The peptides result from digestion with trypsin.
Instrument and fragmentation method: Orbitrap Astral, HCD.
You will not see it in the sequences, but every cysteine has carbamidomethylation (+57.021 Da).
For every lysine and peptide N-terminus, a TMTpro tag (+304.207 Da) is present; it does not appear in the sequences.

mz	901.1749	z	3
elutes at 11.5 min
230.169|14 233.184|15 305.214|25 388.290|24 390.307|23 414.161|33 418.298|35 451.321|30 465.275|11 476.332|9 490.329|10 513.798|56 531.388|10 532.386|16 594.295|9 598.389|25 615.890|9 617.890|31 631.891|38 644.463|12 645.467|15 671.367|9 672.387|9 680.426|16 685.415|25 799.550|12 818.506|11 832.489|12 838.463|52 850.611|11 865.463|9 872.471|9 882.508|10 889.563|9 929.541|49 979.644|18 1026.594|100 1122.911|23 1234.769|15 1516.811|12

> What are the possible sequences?
LKEPWPNSDPPFSFK, confident, 99%

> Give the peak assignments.
| m/z | ion |
|---|---|
| 451.321 | y1+ |
| 598.389 | y2+ |
| 685.415 | y3+ |
| 832.489 | y4+ |
| 929.541 | y5+ |
| 465.275 | y5++ |
| 1026.594 | y6+ |
| 513.798 | y6++ |
| 418.298 | b1+ |
| 850.611 | b2+ |
| 979.644 | b3+ |
| 490.329 | b3++ |
| 631.891 | b5++ |
| 680.426 | b6++ |
| 838.463 | b9++ |
| 390.307 | a1+ |
| 414.161 | internal PNSD |
| 305.214 | whole tag |

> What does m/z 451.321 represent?
Ion: y1+. m/z: 451.321. Corresponds to the last residue (K), charge 1+.

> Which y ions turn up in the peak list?
y1, y2, y3, y4, y5 and y6.